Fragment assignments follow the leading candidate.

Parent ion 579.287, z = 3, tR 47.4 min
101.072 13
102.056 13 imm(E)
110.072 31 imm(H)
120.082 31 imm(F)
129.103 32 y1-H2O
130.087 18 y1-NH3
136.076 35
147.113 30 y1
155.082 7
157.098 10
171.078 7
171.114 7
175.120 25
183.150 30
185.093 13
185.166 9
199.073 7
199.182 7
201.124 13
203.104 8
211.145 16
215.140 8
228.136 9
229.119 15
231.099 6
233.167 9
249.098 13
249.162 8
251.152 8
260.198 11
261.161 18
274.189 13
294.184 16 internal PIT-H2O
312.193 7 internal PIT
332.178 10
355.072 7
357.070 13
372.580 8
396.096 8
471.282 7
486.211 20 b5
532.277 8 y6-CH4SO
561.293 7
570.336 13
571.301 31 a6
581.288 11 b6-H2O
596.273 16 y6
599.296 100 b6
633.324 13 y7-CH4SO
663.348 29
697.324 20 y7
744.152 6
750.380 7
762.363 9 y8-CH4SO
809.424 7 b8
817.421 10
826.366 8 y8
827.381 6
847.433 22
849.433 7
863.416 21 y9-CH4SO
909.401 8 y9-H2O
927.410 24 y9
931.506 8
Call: HGFSGIPITETGTM[Oxidation]GSK [0.90]
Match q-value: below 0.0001
Residues the ladder does not order: H1-G5, P7-I8, G12-S16

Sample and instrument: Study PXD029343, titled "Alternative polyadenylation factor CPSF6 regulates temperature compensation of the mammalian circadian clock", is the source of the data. Taxonomy: Homo sapiens. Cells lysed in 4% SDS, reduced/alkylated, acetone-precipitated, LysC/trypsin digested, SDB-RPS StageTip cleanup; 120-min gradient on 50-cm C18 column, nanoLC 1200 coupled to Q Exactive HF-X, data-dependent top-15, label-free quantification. Recorded for this sample: strain: U-2 OS; material: cells. The enzyme used for digestion was trypsin. The technique used to fragment the peptides was HCD.